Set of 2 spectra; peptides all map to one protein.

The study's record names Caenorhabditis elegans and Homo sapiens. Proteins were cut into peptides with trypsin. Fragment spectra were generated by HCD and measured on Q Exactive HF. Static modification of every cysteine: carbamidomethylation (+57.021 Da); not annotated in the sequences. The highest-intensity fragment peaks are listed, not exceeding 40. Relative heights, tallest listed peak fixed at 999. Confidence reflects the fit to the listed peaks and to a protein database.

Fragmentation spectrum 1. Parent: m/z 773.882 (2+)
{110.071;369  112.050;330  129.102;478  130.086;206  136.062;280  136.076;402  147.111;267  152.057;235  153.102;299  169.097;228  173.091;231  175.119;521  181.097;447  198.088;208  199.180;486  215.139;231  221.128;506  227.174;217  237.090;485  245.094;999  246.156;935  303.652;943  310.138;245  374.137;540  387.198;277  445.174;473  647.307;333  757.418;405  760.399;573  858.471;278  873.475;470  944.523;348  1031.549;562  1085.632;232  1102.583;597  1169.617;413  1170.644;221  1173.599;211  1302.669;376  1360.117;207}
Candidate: PM(ox)EAASAILSQADAR
Match confidence: 0.98
Could also be: none close
Peak annotations: 175.12 -> y1, 181.10 -> b2-CH4SO, 199.18 -> int(IL-CO), 227.17 -> int(IL), 245.09 -> b2, 246.16 -> y2, 310.14 -> b3-CH4SO, 374.14 -> b3, 445.17 -> b4, 647.31 -> y6, 760.40 -> y7, 873.48 -> y8, 944.52 -> y9, 1031.55 -> y10, 1102.58 -> y11, 1173.60 -> y12, 1302.67 -> y13

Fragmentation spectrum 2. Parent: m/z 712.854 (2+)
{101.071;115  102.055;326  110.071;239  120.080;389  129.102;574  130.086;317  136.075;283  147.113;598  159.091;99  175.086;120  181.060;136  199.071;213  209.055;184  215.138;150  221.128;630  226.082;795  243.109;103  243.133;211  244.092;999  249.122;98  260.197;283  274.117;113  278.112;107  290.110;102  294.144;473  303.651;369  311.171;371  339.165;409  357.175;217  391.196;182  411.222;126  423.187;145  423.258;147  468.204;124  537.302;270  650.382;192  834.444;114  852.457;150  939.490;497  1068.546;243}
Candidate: ENLESW(ox)LNYLK
Match confidence: 0.90
Could also be: none close
Peak annotations: 102.06 -> a1, 129.10 -> y1-H2O, 130.09 -> y1-NH3, 136.08 -> immonium Y, 147.11 -> y1, 159.09 -> immonium W, 215.14 -> int(LE-CO), 226.08 -> b2-H2O, 243.13 -> int(LE), 244.09 -> b2, 260.20 -> y2, 278.11 -> int(NY), 339.17 -> b3-H2O, 357.18 -> b3, 391.20 -> int(LNY), 423.26 -> y3, 468.20 -> b4-H2O, 537.30 -> y4, 650.38 -> y5, 852.46 -> y6, 939.49 -> y7

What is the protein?
Guanine nucleotide-binding protein-like 3 (GNL3, Q9BVP2, Homo sapiens).

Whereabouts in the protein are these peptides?
ENLESWLNYLK (186-196), PMEAASAILSQADAR (333-347).

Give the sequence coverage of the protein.
In residues: 26 of 549, or 5%.